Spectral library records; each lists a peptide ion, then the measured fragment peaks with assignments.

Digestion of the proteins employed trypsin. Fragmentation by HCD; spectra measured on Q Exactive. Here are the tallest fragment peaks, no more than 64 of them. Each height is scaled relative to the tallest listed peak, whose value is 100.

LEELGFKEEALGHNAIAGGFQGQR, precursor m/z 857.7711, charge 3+
186.087 6 int(NA)
187.144 3
195.088 5 int(GH)
197.129 3
201.123 8
204.087 3
215.139 43 a(2)
216.098 6
243.109 8
243.134 66 b(2)
249.159 6
252.109 8 int(HN)
259.093 7 int(EE)
283.143 3
309.130 6 int(GHN)
323.147 3 int(HNA)
341.113 8
360.199 6 y(3)
372.176 43 b(3)
380.168 7 int(GHNA)
493.252 5
628.319 9 y(12) 2+
654.323 6
656.827 3 y(13) 2+
692.350 6 y(6)
698.848 3
713.372 9 y(14) 2+
727.373 3 b(13) 2+
727.861 3
741.388 9
749.368 47 y(7)
770.398 3
770.896 6
775.394 8 b(14)-H2O 2+
777.728 5
784.390 23 b(14) 2+
784.893 27 b(14) 2+ iso1
805.914 6
813.413 4 y(16) 2+
814.408 6
815.069 5
819.910 19 b(15) 2+
820.406 100 y(8)
832.422 3
846.756 3
852.094 6 prec-NH3 3+
852.755 10
876.456 6 b(16) 2+
933.489 39 y(9)
941.981 7 y(18) 2+
942.478 11 y(18) 2+ iso1
1004.528 28 y(10)
1036.014 5
1044.024 14 y(20) 2+
1083.536 5
1100.565 5 y(21) 2+
1101.551 11 y(11)-NH3
1118.568 36 y(11)
1146.575 5 b(10)
1165.589 6
1255.618 6 y(12)
1310.609 7
1312.646 9 y(13)
1316.670 10 b(12)
Confidence: 0.99